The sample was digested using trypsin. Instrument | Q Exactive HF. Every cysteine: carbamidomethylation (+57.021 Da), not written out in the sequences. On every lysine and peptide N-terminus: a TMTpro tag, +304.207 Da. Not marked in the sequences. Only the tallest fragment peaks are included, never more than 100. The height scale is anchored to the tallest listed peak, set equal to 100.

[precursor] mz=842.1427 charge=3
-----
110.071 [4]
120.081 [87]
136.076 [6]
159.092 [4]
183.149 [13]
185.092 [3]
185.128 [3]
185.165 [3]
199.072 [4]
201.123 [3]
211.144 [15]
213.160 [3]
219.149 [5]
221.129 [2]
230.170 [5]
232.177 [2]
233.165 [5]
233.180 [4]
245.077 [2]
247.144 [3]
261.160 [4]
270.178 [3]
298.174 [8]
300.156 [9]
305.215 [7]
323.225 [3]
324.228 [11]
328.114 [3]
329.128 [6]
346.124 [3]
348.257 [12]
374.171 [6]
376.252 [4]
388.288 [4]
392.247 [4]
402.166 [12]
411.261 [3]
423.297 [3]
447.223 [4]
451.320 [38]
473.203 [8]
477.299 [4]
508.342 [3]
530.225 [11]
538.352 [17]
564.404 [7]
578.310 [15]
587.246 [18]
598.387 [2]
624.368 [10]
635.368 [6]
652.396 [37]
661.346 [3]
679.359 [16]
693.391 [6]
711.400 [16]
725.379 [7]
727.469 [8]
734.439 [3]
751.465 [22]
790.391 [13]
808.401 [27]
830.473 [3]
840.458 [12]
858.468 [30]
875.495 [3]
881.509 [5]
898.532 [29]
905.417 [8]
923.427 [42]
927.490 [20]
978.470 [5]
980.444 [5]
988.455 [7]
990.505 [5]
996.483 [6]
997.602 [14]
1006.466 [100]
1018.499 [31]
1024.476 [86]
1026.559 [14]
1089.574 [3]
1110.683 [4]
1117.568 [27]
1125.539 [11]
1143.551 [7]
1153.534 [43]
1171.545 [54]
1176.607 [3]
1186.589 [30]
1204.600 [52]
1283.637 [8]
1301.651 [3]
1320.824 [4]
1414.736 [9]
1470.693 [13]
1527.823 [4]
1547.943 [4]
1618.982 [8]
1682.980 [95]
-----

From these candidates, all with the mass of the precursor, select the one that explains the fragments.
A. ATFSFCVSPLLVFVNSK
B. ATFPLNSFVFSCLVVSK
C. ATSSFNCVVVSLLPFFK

Candidate A, ATFSFCVSPLLVFVNSK. The counts of b and y ions that match are 19 for A, 5 for B and 4 for C.

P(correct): 99%
Peak annotations:
120.08: imm F
298.17: SPL internal
305.22: tag ion
324.23: PLL internal
348.26: a1
376.25: b1
411.26: SPLL internal
423.30: PLLV internal
451.32: y1
477.30: b2
538.35: y2
624.37: b3
635.37: y3-NH3
652.40: y3
693.39: b4-H2O
711.40: b4
734.44: y4-NH3
751.47: y4
830.47: a5
840.46: b5-H2O
858.47: b5
881.51: y5-NH3
898.53: y5
990.51: a6
997.60: y6
1018.50: b6
1089.57: a7
1110.68: y7
1117.57: b7
1176.61: a8
1186.59: b8-H2O
1204.60: b8
1283.64: b9-H2O
1301.65: b9
1320.82: y9
1414.74: b10
1527.82: b11